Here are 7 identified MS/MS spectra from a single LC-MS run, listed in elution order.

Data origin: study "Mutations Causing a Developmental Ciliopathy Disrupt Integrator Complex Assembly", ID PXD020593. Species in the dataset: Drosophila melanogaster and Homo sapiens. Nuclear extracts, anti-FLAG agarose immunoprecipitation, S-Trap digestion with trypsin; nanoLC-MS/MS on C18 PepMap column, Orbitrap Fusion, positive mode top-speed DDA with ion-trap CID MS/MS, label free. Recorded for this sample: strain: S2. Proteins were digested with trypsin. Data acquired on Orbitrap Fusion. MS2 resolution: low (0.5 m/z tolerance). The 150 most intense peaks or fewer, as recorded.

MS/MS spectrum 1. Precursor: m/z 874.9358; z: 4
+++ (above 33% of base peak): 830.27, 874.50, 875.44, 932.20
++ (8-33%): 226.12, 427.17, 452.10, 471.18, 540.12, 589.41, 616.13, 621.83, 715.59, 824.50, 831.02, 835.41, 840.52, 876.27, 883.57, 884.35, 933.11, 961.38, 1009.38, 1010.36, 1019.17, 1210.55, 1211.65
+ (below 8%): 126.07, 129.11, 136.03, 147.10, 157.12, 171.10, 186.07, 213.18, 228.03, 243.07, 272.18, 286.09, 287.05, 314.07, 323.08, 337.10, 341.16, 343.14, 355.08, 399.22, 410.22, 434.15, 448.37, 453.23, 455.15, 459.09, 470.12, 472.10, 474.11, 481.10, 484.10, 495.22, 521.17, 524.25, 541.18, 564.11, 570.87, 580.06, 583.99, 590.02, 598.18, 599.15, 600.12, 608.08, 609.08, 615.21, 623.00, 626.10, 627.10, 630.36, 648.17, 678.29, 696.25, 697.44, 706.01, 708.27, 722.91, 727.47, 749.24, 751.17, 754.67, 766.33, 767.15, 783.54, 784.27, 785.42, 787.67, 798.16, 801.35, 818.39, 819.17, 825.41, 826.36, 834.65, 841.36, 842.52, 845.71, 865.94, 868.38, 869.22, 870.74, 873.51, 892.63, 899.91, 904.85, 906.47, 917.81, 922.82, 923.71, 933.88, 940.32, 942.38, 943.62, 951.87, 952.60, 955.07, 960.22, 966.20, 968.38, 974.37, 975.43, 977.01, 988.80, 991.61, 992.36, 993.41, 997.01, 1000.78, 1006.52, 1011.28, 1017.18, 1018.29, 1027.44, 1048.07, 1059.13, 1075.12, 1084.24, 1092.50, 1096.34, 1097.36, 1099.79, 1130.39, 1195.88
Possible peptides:
1) GLTDNDPAPQPPQESSPPPAAPHVQQQQIPAQR | almost certain
Precursor neutral mass: 3495.714 Da
Explained peaks: y(17)^2 = 932.20, y(23)^3 = 830.27, y(17)^3 = 621.83, y(16)^2 = 883.57, y(12)^2 = 715.59, y(4) = 471.18, b(10) = 1009.38, y(19)^2 = 1019.17, y(7) = 840.52, b(6) = 616.13, y(27)^3 = 961.38, b(8) = 784.27, y(18)^2 = 975.43, y(8) = 968.38, b(3) = 272.18, b(2) = 171.10, y(4) 13C = 472.10

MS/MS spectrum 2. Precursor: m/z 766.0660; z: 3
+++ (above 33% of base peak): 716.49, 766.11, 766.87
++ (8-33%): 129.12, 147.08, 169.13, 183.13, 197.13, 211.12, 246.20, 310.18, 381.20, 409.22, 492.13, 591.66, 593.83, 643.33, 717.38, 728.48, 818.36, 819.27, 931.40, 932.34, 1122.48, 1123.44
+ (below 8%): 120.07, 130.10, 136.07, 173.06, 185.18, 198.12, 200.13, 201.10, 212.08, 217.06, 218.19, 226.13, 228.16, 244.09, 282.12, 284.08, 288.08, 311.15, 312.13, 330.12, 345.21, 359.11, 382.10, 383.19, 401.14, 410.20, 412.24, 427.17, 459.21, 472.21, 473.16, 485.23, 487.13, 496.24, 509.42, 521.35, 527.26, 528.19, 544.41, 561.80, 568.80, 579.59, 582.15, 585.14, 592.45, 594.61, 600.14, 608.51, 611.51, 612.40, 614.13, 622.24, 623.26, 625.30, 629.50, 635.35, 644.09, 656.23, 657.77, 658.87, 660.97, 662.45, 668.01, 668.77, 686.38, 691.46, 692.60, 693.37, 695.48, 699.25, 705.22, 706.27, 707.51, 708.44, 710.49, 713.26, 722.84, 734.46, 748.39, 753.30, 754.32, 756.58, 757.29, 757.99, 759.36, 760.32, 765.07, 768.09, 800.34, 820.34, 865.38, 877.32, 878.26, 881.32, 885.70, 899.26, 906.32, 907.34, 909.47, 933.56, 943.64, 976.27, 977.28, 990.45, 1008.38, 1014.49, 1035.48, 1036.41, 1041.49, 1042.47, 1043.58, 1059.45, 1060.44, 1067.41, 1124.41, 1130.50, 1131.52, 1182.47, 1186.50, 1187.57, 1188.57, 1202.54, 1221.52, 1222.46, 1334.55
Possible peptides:
1) LPAENENFAKPADVTGDPLVAK | highly likely
Precursor neutral mass: 2295.176 Da
Explained peaks: y(1)-H2O = 129.12, a(2) = 183.13, b(2) = 211.12, y(1) = 147.08, y(21)^3 = 728.48, y(17)^3 or y(12)^2 = 591.66, y(2)-NH3 = 201.10, y(5) = 527.26, y(20)^2 = 1043.58, imm(F) = 120.07, y(18)^3 = 629.50, y(8) = 800.34, y(2) = 218.19, b(3) = 282.12, y(5) 13C = 528.19, y(18)^2 = 943.64, y(10) = 1014.49

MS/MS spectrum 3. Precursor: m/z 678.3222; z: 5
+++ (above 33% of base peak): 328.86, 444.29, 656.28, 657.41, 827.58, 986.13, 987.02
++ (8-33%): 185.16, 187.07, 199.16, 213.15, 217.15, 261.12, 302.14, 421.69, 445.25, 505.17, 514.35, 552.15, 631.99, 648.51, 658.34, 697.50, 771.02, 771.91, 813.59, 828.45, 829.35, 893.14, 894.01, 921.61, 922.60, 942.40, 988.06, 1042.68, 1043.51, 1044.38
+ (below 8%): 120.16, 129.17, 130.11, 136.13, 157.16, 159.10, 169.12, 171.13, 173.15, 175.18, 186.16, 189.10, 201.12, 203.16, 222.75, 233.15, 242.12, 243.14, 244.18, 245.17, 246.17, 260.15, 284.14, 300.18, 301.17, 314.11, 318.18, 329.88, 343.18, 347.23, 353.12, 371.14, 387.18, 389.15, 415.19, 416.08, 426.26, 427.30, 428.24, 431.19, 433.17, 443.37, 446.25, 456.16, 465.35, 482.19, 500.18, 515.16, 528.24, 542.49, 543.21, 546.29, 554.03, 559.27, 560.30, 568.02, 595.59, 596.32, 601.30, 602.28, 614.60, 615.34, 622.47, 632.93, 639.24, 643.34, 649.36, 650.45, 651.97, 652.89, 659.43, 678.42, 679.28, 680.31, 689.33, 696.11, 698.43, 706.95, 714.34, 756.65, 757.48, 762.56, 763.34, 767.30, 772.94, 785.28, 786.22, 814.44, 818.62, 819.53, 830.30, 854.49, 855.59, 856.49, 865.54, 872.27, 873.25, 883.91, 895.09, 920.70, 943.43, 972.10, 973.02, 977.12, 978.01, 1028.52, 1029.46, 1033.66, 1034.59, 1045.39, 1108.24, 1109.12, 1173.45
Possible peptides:
1) KLSTLGPHYHQMFIMGELMEGDSEPDPTAR | almost certain
Precursor neutral mass: 3386.575 Da
Explained peaks: y(4) = 444.29, y(6) = 656.28, b(17)^2 = 986.13, y(6) 13C = 657.41, y(6)^2 = 328.86, b(14)^2 = 827.58, b(18)^2 = 1042.68, b(13)^2 = 771.02, y(4) 13C = 445.25, b(16)^2 = 921.61, b(15)^2 = 893.14, b(7) or b(12)^2 = 697.50, b(11)^2 = 631.99, y(7) = 785.28, y(8) = 872.27, y(5) = 559.27, b(2) = 242.12, b(5) = 543.21, y(11) = 1173.45, y(3) = 347.23, y(7) 13C = 786.22

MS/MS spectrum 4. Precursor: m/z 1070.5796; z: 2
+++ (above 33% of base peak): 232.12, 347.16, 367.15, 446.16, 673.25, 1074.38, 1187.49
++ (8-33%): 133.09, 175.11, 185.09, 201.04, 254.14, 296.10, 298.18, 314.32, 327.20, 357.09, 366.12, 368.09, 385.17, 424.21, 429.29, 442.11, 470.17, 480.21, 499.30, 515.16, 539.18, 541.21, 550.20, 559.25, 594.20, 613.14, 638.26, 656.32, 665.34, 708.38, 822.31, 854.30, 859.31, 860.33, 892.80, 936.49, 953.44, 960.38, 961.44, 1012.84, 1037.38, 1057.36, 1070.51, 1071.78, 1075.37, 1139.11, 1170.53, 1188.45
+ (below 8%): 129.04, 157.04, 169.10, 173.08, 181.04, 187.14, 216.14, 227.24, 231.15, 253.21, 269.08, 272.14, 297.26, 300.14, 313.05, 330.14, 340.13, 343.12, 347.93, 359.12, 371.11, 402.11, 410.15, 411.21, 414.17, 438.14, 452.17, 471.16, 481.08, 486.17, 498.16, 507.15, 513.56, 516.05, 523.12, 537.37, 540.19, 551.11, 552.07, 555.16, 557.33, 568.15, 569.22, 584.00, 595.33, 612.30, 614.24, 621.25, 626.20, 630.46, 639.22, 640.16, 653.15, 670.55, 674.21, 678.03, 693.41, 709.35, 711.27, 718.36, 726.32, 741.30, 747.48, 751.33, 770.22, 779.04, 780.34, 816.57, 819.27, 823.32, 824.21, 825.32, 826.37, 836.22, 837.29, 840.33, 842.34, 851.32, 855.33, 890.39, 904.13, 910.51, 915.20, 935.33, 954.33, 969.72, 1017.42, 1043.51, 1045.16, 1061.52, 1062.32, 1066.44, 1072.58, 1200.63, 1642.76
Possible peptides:
1) LALSLGGDQVLNTWNLVNGR | highly likely
Precursor neutral mass: 2139.145 Da
Explained peaks: y(2) = 232.12, b(4)-H2O = 367.15, b(2) = 185.09, b(4) = 385.17, b(3) = 298.18, b(5)-H2O = 480.21, b(10)-H2O = 936.49, b(7)-H2O or y(10)^2 = 594.20, b(4)-H2O 13C = 368.09, a(5) = 470.17, a(4) = 357.09, y(1) = 175.11, y(5)-NH3 = 541.21, b(6)-H2O = 537.37, y(15) = 1642.76, b(5) = 498.16, b(9)-H2O = 837.29, b(7) = 612.30

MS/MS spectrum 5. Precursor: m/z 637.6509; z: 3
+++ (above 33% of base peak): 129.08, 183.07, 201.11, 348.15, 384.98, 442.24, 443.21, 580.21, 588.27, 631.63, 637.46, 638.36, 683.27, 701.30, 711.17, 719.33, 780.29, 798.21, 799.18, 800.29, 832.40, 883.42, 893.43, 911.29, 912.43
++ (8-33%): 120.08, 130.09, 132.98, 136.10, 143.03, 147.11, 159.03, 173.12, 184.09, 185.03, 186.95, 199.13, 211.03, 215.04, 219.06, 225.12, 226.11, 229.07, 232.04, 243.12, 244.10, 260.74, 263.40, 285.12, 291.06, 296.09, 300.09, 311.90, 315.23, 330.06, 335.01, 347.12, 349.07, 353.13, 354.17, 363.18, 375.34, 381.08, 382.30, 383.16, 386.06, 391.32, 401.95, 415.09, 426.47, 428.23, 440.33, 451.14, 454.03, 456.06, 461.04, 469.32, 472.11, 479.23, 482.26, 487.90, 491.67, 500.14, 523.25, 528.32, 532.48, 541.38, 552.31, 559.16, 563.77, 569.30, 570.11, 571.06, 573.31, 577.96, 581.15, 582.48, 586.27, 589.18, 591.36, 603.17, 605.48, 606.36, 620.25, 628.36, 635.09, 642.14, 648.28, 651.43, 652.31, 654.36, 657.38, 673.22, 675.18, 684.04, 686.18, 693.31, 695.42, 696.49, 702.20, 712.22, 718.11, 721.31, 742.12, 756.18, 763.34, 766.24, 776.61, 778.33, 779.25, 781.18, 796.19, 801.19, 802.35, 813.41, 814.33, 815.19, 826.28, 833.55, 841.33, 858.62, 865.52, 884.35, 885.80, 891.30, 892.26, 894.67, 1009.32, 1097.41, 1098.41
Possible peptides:
1) QLC[Carbamidomethyl]ADIISVLSMTMGSGK | almost certain
Precursor neutral mass: 1909.931 Da
Explained peaks: y(8) = 798.21, b(6) = 701.30, y(9) = 911.29, y(4) = 348.15, y(7) = 711.17, b(5) = 588.27, y(9) 13C = 912.43, y(6) = 580.21, y(1)-H2O = 129.08, p-H2O^3 = 631.63, b(6)-H2O = 683.27, y(5) = 479.23, b(6) 13C = 702.20, y(3) = 291.06, y(11) = 1097.41, y(1) = 147.11, y(6) 13C = 581.15, b(7) = 814.33, y(7) 13C = 712.22, y(11) 13C = 1098.41

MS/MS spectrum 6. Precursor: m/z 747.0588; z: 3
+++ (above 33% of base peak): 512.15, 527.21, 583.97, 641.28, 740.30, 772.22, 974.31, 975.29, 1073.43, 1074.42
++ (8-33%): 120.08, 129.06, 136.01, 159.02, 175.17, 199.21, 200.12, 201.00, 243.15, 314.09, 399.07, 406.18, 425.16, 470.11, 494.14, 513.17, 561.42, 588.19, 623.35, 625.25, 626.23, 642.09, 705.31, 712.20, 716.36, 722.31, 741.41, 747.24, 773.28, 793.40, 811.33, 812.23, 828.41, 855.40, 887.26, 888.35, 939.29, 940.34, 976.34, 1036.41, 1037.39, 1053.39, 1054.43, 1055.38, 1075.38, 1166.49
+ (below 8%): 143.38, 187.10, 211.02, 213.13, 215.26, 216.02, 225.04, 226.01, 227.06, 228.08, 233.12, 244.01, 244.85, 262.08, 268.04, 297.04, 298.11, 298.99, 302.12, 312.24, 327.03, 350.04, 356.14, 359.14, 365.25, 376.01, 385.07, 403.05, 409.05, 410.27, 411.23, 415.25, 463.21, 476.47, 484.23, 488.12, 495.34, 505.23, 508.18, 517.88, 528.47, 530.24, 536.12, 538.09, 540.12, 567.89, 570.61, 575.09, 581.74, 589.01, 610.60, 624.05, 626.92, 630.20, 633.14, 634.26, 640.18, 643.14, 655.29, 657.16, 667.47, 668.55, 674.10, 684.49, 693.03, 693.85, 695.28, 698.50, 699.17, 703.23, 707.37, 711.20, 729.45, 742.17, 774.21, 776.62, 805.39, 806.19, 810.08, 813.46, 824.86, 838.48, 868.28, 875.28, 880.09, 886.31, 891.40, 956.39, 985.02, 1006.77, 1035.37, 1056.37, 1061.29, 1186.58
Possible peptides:
1) TPLSLEVAQNIVSDFISYSR | almost certain
Precursor neutral mass: 2238.155 Da
Explained peaks: y(8) = 974.31, y(9) = 1073.43, y(9) 13C = 1074.42, y(8) 13C = 975.29, b(7) = 740.30, y(4) or b(5) = 512.15, b(11)^2 = 583.97, y(6) = 772.22, b(10)^2 = 527.21, b(6) = 641.28, y(5) = 625.25, b(10) = 1053.39, b(8) = 811.33, b(9) = 939.29, b(10) 13C = 1054.43, b(7) 13C = 741.41, y(7) = 887.26, imm(F) = 120.08, y(3) = 425.16, b(4)^2 = 200.12, y(6) 13C = 773.28, y(5) 13C = 626.23, imm(Y) = 136.01, b(8) 13C = 812.23, b(11) = 1166.49, b(7)-H2O = 722.31, b(8)-H2O = 793.40, b(10)-NH3 = 1036.41, b(16)-H2O^2 or y(15)-H2O^2 = 855.40, b(4) = 399.07, b(5)-H2O or y(4)-H2O = 494.14, b(10)-NH3 13C = 1037.39, b(6) 13C = 642.09, y(2) = 262.08, y(10) = 1186.58

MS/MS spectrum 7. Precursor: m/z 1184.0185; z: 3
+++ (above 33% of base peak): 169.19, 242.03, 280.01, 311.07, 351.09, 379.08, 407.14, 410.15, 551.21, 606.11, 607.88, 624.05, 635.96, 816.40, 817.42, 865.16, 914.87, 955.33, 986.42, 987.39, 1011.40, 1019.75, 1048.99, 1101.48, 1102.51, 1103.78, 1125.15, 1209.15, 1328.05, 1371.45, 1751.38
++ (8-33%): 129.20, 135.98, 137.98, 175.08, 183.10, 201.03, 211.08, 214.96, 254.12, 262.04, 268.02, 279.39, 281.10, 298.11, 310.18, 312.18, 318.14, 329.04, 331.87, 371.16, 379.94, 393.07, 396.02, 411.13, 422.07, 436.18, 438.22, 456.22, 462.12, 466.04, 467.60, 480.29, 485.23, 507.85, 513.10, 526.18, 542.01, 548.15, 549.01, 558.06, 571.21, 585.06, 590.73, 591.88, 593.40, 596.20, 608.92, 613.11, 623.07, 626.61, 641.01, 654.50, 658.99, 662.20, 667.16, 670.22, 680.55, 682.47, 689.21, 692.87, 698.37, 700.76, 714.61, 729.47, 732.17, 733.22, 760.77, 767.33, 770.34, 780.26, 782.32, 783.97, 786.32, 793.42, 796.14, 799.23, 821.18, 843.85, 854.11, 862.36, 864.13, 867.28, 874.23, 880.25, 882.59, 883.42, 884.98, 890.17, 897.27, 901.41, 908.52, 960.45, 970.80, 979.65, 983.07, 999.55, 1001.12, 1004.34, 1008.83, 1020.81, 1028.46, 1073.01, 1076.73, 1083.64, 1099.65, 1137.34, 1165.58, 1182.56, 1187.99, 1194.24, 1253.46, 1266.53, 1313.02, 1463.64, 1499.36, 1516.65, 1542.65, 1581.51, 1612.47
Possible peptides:
1) ISPASAPGVIQIPAPIPLPVPAPIPAVLSVSEAQPR | highly likely
Precursor neutral mass: 3549.034 Da
Explained peaks: y(20)^2 = 1019.75, y(18)^2 = 914.87, y(24)^2 = 1209.15, y(9) = 986.42, y(9) 13C = 987.39, y(22)^2 = 1125.15, b(2)-H2O = 183.10, b(2) = 201.03, y(14) or y(29)^2 = 1463.64, b(21)^2 = 1008.83, b(3) = 298.11, y(2)-H2O = 254.12, y(1) = 175.08, b(18)^2 = 862.36, b(5)-H2O = 438.22, b(5) = 456.22, y(7) = 786.32